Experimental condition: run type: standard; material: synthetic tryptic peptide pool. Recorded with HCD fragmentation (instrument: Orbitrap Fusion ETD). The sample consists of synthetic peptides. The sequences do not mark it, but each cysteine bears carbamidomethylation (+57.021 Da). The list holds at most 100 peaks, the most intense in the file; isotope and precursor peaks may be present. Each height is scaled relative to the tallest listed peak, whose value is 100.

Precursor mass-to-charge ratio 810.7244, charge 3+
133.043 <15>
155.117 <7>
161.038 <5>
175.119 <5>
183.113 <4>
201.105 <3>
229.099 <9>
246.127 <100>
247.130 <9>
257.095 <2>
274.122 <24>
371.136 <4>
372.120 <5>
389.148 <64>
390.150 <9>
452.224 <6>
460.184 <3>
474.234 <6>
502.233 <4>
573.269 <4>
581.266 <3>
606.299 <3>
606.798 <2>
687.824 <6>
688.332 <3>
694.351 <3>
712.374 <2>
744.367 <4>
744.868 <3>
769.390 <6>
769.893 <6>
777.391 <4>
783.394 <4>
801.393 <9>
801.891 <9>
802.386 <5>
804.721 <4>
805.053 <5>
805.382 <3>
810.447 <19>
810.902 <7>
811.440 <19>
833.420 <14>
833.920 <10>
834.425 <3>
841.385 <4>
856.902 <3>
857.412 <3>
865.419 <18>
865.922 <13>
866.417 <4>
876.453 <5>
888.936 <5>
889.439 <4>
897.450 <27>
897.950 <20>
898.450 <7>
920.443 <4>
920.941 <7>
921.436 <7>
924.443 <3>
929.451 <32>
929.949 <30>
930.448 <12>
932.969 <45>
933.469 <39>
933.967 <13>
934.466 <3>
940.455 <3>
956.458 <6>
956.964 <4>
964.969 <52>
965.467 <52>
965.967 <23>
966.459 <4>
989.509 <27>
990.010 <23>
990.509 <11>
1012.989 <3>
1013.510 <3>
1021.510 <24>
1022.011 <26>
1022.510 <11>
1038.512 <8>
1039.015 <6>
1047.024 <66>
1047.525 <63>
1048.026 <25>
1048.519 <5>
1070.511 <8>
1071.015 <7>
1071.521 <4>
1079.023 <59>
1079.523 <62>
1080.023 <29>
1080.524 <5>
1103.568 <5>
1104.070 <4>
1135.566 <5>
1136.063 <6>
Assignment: CLDLAQQNLYRDVM(ox)LENYR
Chance of being right: 99%
Mods: oxidation on M14
Explained intensity: 92%
Backbone bonds with an ion: 16 of 18
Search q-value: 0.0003
Measured neutral mass: 2429.151 Da
Ion assignments:
  133.04 a1
  175.12 y1
  246.13 a2
  247.13 a2 iso1
  274.12 b2
  371.14 b3-H2O
  389.15 b3
  390.15 b3 iso1
  452.22 y3
  474.23 a4
  502.23 b4
  573.27 b5
  581.27 y4
  606.30 y9^2
  606.80 y9^2 iso1
  687.82 y10^2
  688.33 y10^2 iso1
  694.35 y5
  712.37 y11-CH4SO^2
  744.37 y11^2
  744.87 y11^2 iso1
  769.39 y12-CH4SO^2
  769.89 y12-CH4SO^2 iso1
  777.39 y6-CH4SO
  801.39 y12^2
  801.89 y12^2 iso1
  802.39 y12^2 iso2
  804.72 precursor-H2O^3
  805.05 precursor-H2O^3 iso1
  805.38 precursor-H2O^3 iso2
  833.42 y13-CH4SO^2
  833.92 y13-CH4SO^2 iso1
  834.43 y13-CH4SO^2 iso2
  841.39 y6
  856.90 y13-NH3^2
  857.41 y13-NH3^2 iso1
  865.42 y13^2
  865.92 y13^2 iso1
  866.42 y13^2 iso2
  876.45 y7-CH4SO
  897.45 y14-CH4SO^2
  897.95 y14-CH4SO^2 iso1
  898.45 y14-CH4SO^2 iso2
  920.44 y14-H2O^2
  920.94 y14-NH3^2
  921.44 y14-NH3^2 iso1
  929.45 y14^2
  929.95 y14^2 iso1
  930.45 y14^2 iso2
  932.97 y15-CH4SO^2
  933.47 y15-CH4SO^2 iso1
  933.97 y15-CH4SO^2 iso2
  934.47 y15-CH4SO^2 iso3
  940.46 y7
  956.46 y15-NH3^2
  956.96 y15-NH3^2 iso1
  964.97 y15^2
  965.47 y15^2 iso1
  965.97 y15^2 iso2
  966.46 y15^2 iso3
  989.51 y16-CH4SO^2
  990.01 y16-CH4SO^2 iso1
  990.51 y16-CH4SO^2 iso2
  1012.99 y16-NH3^2
  1021.51 y16^2
  1022.01 y16^2 iso1
  1022.51 y16^2 iso2
  1038.51 b9-H2O
  1047.02 y17-CH4SO^2
  1047.53 y17-CH4SO^2 iso1
  1048.03 y17-CH4SO^2 iso2
  1048.52 y17-CH4SO^2 iso3
  1070.51 y17-NH3^2
  1071.02 y17-NH3^2 iso1
  1071.52 y17-NH3^2 iso2
  1079.02 y17^2
  1079.52 y17^2 iso1
  1080.02 y17^2 iso2
  1080.52 y17^2 iso3
  1103.57 y18-CH4SO^2
  1104.07 y18-CH4SO^2 iso1
  1135.57 y18^2
  1136.06 y18^2 iso1